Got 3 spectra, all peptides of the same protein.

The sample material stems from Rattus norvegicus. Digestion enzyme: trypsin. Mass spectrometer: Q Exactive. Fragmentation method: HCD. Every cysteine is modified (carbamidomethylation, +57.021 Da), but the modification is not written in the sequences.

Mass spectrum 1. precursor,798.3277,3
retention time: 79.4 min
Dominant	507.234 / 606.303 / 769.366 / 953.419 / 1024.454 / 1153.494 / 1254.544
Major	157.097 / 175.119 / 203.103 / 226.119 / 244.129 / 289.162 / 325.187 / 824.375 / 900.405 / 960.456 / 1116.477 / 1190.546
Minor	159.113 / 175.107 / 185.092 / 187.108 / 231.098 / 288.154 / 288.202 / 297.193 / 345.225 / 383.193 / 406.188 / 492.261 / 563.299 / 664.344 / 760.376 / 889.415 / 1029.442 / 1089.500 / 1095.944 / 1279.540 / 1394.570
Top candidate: TTSCCFGGKDYSEMYVTCAR - 0.99
Fragment ions: a2 175.107 | y1 175.119 | b2-H2O 185.092 | b2 203.103 | y3 406.188 | y4 507.234 | y5 606.303 | y6 769.366 | y7 900.405 | y8 1029.442 | y18++ 1095.944 | y9 1116.477 | y10 1279.540 | y11 1394.570
Apparently also in the isolation window: GVSVTEAECTAM(ox)GLR [z=2] - b2 157.097 | b3 244.129 | y2 288.202 | y3 345.225 | y4 492.261 | y5 563.299 | y6 664.344 | y7 824.375 | y8 953.419 | y9 1024.454 | y10 1153.494 | y11 1254.544

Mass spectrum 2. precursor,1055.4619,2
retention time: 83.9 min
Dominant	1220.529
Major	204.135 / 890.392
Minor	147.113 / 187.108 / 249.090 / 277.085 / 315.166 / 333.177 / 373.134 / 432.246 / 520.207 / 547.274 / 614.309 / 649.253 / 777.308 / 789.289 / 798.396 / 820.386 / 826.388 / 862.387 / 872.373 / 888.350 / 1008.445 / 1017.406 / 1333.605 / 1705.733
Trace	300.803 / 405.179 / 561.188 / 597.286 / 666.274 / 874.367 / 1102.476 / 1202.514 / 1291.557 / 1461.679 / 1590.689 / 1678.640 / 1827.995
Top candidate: M(ox)EKDEQIPDGMCIDVEGK - 0.99
Fragment ions: y1 147.113 | y2-NH3 187.108 | y2 204.135 | a2 249.090 | b2 277.085 | y3-H2O 315.166 | y3 333.177 | int(DEQ) 373.134 | b3 405.179 | y4 432.246 | b4 520.207 | y5 547.274 | b5 649.253 | b6 777.308 | y7 820.386 | b7-H2O 872.373 | b7 890.392 | y9 1008.445 | b9 1102.476 | y11-H2O 1202.514 | y11 1220.529 | y12 1333.605 | y13 1461.679 | y14 1590.689 | y15 1705.733

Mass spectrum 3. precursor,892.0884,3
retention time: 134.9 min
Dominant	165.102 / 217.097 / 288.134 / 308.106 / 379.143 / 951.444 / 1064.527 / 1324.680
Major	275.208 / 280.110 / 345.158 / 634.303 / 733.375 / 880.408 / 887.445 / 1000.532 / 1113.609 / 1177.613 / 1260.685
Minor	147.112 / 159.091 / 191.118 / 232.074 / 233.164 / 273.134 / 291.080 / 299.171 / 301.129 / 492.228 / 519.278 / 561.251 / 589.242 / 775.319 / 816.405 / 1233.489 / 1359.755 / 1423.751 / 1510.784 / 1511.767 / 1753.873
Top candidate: FCALNWEDQSVFILAM(ox)VDEDKK - 0.99
Fragment ions: y1 147.112 | immonium W 159.091 | int(CA) 232.074 | int(NW-CO) 273.134 | y2 275.208 | a2 280.110 | int(ALN) 299.171 | int(NW) 301.129 | b2 308.106 | int(CAL) 345.158 | b3 379.143 | b4 492.228 | y4 519.278 | b5-NH3 589.242 | y5 634.303 | y6 733.375 | b6-NH3 775.319 | y7-CH4SO 816.405 | y7 880.408 | y8-CH4SO 887.445 | y8 951.444 | y9-CH4SO 1000.532 | y9 1064.527 | y10-CH4SO 1113.609 | y10 1177.613 | b10-H2O 1233.489 | y11-CH4SO 1260.685 | y11 1324.680 | y12-CH4SO 1359.755 | y12 1423.751 | y13 1510.784 | y15 1753.873

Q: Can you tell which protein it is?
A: Regucalcin (Rgn, Q03336).

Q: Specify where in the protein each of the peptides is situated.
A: FCALNWEDQSVFILAMVDEDKK (77-98), MEKDEQIPDGMCIDVEGK (196-213), TTSCCFGGKDYSEMYVTCAR (245-264).

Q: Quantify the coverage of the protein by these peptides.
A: 60 of the 299 residues, or 20%.